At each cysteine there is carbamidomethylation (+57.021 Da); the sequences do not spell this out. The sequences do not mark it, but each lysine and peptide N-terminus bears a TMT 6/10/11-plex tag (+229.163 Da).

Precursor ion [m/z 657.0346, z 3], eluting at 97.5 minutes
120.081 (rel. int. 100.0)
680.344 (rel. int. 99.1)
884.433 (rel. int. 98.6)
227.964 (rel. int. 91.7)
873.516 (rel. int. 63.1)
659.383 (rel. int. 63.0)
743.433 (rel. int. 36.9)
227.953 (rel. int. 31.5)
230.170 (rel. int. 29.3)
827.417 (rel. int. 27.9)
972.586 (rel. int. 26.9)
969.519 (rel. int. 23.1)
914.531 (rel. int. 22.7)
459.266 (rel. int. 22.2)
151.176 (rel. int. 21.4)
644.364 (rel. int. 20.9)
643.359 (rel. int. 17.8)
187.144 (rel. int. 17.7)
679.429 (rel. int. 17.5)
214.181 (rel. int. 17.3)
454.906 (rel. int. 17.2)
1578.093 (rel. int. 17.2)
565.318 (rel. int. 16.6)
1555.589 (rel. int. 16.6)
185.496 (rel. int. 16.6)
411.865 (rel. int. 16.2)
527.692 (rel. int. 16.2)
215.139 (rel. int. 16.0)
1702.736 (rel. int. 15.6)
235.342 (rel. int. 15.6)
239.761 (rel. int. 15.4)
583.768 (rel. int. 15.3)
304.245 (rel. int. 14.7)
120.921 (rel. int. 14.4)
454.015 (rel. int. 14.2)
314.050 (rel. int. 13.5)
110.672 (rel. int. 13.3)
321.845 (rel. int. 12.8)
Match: STFDFGLVTLSINGLR
Posterior probability: 99%
Chemical formula: C87[13C]4H146N21[15N]O26; Precursor mass error: -3.2 ppm; Share of listed intensity explained: 52%; Source protein: Titin (sls, Q9I7U4); Residues: 2673-2688; Observed mass: 1968.082 Da; Order not shown by the fragments: S1-F3, T9-L10, S11-I12, N13-R16
Fragment annotation: y4 at 459.266; y6 at 659.383; y8 at 873.516; y9 at 972.586; b3 at 565.318; b4 at 680.344; b5 at 827.417; b6 at 884.433; internal-TL-CO at 187.144; internal-TL at 215.139; imm F at 120.081; tag ion at 230.170

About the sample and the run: Species: Drosophila melanogaster. Conditions of this sample: material: embryos; time: 18-24 h after egg laying; extract: anti-HA immunoprecipitation; mixed conditions: BRWD3-HA IP and Oregon-R control IP, 3 replicates each. Proteins were cut into peptides with trypsin. Fragmentation: HCD; instrument: Orbitrap Fusion.